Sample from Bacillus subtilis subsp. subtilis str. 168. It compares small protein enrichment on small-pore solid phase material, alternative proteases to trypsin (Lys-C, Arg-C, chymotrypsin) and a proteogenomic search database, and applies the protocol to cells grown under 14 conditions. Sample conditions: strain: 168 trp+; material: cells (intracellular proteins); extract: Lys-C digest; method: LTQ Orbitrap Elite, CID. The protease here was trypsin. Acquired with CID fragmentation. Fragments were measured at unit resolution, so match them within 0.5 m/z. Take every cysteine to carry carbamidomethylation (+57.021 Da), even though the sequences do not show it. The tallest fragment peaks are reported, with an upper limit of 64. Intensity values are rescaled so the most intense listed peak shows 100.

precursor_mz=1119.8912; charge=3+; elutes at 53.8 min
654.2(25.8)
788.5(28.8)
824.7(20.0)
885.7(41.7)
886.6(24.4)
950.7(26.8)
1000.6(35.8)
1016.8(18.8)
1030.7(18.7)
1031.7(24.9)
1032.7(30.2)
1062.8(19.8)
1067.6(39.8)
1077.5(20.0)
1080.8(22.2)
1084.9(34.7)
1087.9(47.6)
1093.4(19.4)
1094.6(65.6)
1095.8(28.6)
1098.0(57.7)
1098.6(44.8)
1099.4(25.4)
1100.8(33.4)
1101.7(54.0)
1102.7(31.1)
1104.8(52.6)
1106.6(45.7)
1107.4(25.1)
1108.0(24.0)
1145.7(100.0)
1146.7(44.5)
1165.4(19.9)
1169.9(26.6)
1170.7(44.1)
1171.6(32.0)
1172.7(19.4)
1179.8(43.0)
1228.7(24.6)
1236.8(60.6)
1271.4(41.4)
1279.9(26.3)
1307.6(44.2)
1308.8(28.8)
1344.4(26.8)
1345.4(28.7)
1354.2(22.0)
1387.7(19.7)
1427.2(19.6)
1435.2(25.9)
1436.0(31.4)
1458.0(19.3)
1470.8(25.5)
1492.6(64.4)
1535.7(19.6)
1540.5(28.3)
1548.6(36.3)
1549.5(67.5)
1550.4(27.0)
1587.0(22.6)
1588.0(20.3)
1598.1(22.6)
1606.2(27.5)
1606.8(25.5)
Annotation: y8 1000.6 | y10 1170.7 | y11 1307.6 | y12 1470.8 | y16^2 950.7 | y19^2 1106.6 | y21^2 1228.7 | y27^2 1598.1 | b8 1031.7 | b11 1387.7 | b18^2 1094.6 | b20^2 1179.8 | b21^2 1236.8 | b24^2 1435.2 | b25^2 1492.6 | b26^2 1549.5 | y26^2 or b26-H2O^2 1540.5 | y10 M+1 1171.6 | y11 M+1 1308.8
Putative IDs:
  YN[+0.9840]QLLRIEDQLAETAQYHGINSFYN[+0.9840]LNK 25%
  YNQ[+0.9840]LLRIEDQLAETAQYHGINSFYN[+0.9840]LNK 20%
  YN[+0.9840]QLLRIEDQLAETAQYHGINSFYNLN[+0.9840]K 10%
  YNQ[+0.9840]LLRIEDQLAETAQYHGINSFYNLN[+0.9840]K 10%
  another sequence or form 35%
Measured neutral mass: 3356.652 Da